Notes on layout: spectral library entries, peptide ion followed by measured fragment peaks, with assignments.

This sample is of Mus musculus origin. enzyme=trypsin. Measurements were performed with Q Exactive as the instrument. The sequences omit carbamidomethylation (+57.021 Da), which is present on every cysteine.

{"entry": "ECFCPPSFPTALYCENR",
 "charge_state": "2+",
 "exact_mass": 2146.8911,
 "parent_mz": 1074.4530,
 "peaks": [[120.081, 100, "imm. F"], [126.055, 9], [129.066, 23], [133.043, 24, "imm. C(cam)"], [147.076, 7], [165.102, 25], [167.082, 12, "internal PS-H2O"], [175.119, 14, "y1"], [181.097, 5], [185.092, 14, "internal PS"], [199.071, 9], [244.075, 16], [262.085, 9, "a2"], [264.134, 8, "internal PPS-H2O"], [272.070, 57, "b2-H2O"], [272.135, 10, "y2-NH3"], [282.145, 24, "internal PPS"], [289.162, 21, "y2"], [290.081, 60, "b2"], [308.107, 10, "internal CF"], [314.150, 10], [328.129, 12], [346.140, 20], [383.229, 7, "internal PTAL"], [401.219, 13], [405.123, 9], [411.203, 9], [419.139, 15, "b3-H2O"], [429.214, 12, "internal PPSF"], [437.149, 15, "b3"], [442.464, 5], [578.234, 11, "y4"], [741.299, 19, "y5"], [776.367, 46, "y13²⁺"], [854.381, 10, "y6"], [925.417, 8, "y7"], [1123.521, 82, "y9"], [1270.591, 13, "y10"], [1357.612, 11, "y11"], [1358.620, 12, "y11 isotope"], [1454.669, 19, "y12"], [1455.676, 19, "y12 isotope"], [1535.708, 7], [1551.728, 51, "y13"]]}
How sure: 99%

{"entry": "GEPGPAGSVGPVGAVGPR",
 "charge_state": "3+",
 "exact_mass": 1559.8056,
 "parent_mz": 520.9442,
 "peaks": [[101.072, 3], [102.056, 12, "imm. E"], [115.087, 7], [124.040, 7], [127.087, 28, "internal PG-CO"], [141.066, 24], [141.102, 8, "internal PA-CO"], [149.045, 4], [155.082, 48, "internal PG"], [158.092, 3, "y1-NH3"], [159.077, 29, "a2"], [159.113, 5], [167.056, 10], [169.097, 8, "internal PA"], [169.134, 33, "internal PV-CO"], [175.119, 11, "y1"], [187.072, 15, "b2"], [197.129, 7, "internal PV"], [212.140, 4], [215.114, 5], [226.119, 12, "internal GPA"], [226.155, 7], [252.135, 7, "internal PGP"], [254.150, 7, "internal VGP"], [255.145, 17, "y2-NH3"], [269.161, 4], [272.172, 5, "y2"], [283.140, 5, "internal GPAG"], [285.157, 3, "internal GAVG"], [295.141, 10], [295.177, 7], [299.062, 17], [301.059, 9], [304.130, 4], [312.167, 26, "y3-NH3"], [313.151, 6, "internal PAGS"], [323.172, 14, "internal PGPA"], [325.188, 3, "internal PVGA"], [329.194, 33, "y3"], [345.977, 3], [375.167, 7], [376.725, 8, "y8²⁺"], [380.193, 12, "internal PGPAG"], [404.194, 3], [411.236, 6, "y4-NH3"], [428.263, 25, "y4"], [449.215, 12], [451.231, 3], [467.225, 16, "internal PGPAGS"], [499.300, 13, "y5"], [511.325, 4], [538.299, 4], [548.283, 7], [556.321, 100, "y6"], [587.295, 4], [605.305, 13], [623.316, 14], [655.390, 29, "y7"], [752.442, 24, "y8"], [792.439, 3, "y9-NH3"], [809.380, 5, "b10"], [809.463, 27, "y9"], [908.532, 5, "y10"], [1052.586, 8, "y12"]]}
How sure: 99%

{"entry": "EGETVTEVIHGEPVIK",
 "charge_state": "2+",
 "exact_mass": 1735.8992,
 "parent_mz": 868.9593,
 "peaks": [[102.055, 47, "a1"], [110.072, 43, "imm. H"], [129.103, 51, "y1-H2O"], [130.050, 20], [130.087, 41, "y1-NH3"], [141.066, 12], [147.113, 58, "y1"], [169.061, 43, "b2-H2O"], [169.134, 22, "internal PV-CO"], [173.129, 24, "internal TV-CO"], [183.113, 17, "internal TV-H2O"], [185.092, 21], [187.072, 50, "b2"], [195.077, 13], [195.088, 16, "internal HG"], [197.129, 42, "internal PV"], [201.124, 31, "internal TV"], [213.087, 49, "internal ET-H2O"], [229.118, 14, "internal EV"], [231.098, 48, "internal ET"], [242.186, 15, "y2-H2O"], [251.150, 15, "internal IH"], [260.197, 63, "y2"], [270.109, 42], [284.160, 10], [288.120, 29, "a3"], [298.103, 38, "b3-H2O"], [306.120, 14, "internal HGE-H2O"], [310.213, 17, "internal PVI"], [312.155, 16, "internal ETV-H2O"], [316.114, 34, "b3"], [324.131, 48, "internal HGE"], [330.167, 27, "internal ETV"], [353.146, 13], [363.130, 35], [369.177, 11], [370.161, 14], [381.141, 63], [383.192, 10, "internal GEPV"], [399.152, 79, "b4-H2O"], [417.162, 19, "b4"], [437.214, 19, "internal IHGE"], [452.215, 14], [453.198, 17], [456.319, 100, "y4"], [470.225, 16], [480.209, 16], [498.219, 26, "b5-H2O"], [520.252, 23], [536.283, 17], [580.308, 13], [581.256, 16], [599.268, 15, "b6-H2O"], [611.850, 9], [633.337, 24], [642.382, 58, "y6"], [766.371, 37], [779.442, 59, "y7"], [892.528, 38, "y8"], [991.595, 22, "y9"], [1120.634, 16, "y10"], [1221.687, 51, "y11"], [1281.594, 11, "b12"], [1321.757, 11]]}
How sure: 99%

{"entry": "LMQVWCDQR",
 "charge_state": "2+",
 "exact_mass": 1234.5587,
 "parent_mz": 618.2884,
 "peaks": [[101.071, 45, "imm. Q"], [104.053, 23, "imm. M"], [110.072, 16], [120.081, 14], [127.087, 13], [129.102, 23], [130.086, 14], [136.076, 53], [147.113, 24], [155.082, 11], [159.092, 25, "imm. W"], [169.134, 93], [175.119, 40, "y1"], [182.129, 11], [183.113, 23], [185.165, 7], [200.139, 19], [201.123, 12], [213.160, 11], [217.137, 44, "a2"], [229.118, 11], [245.132, 19, "b2"], [246.156, 24], [260.106, 20, "internal MQ"], [276.101, 16], [286.151, 16, "y2-NH3"], [301.187, 11], [303.178, 100, "y2"], [373.191, 16, "b3"], [444.089, 13], [578.235, 16, "y4"], [648.296, 7], [761.344, 12], [763.321, 11], [764.315, 48, "y5"], [863.384, 34, "y6"], [908.509, 11], [959.519, 12], [991.444, 21, "y7"]]}
How sure: 99%

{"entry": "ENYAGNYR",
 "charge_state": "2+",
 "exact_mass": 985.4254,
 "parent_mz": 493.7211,
 "peaks": [[102.056, 13, "a1"], [107.050, 3], [110.072, 11], [112.087, 3, "imm. R-NH3"], [115.087, 3], [116.071, 3], [119.050, 3], [129.066, 3, "internal AG"], [129.102, 2], [136.076, 100, "imm. Y"], [139.050, 3], [141.066, 4], [147.113, 2], [155.082, 2], [156.077, 2], [157.061, 5], [158.093, 8, "y1-NH3"], [159.077, 3], [166.050, 4], [167.045, 2], [172.072, 4, "internal GN"], [175.119, 26, "y1"], [181.061, 12], [187.071, 3], [188.071, 2], [198.088, 2], [199.072, 10], [206.093, 3], [207.113, 6, "internal YA-CO"], [209.056, 12], [216.098, 5, "a2"], [226.083, 21, "b2-H2O"], [227.067, 3, "b2-NH3"], [233.092, 6], [235.108, 4, "internal YA"], [243.109, 5, "internal AGN"], [244.093, 12, "b2"], [250.119, 6, "internal NY-CO"], [261.087, 4], [278.114, 2, "internal NY"], [290.114, 2], [299.167, 2], [321.156, 11, "y2-NH3"], [335.135, 3, "internal GNY"], [338.183, 7, "y2"], [344.125, 27], [361.151, 6], [362.135, 2], [372.119, 2], [378.179, 2], [389.146, 3, "b3-H2O"], [406.173, 2, "internal NYAG"], [418.173, 2], [435.200, 3, "y3-NH3"], [452.226, 3, "y3"], [460.267, 3], [474.210, 2], [475.192, 3], [509.248, 52, "y4"], [546.231, 2], [563.257, 3, "y5-NH3"], [580.284, 37, "y5"], [597.326, 3], [743.348, 15, "y6"]]}
How sure: 99%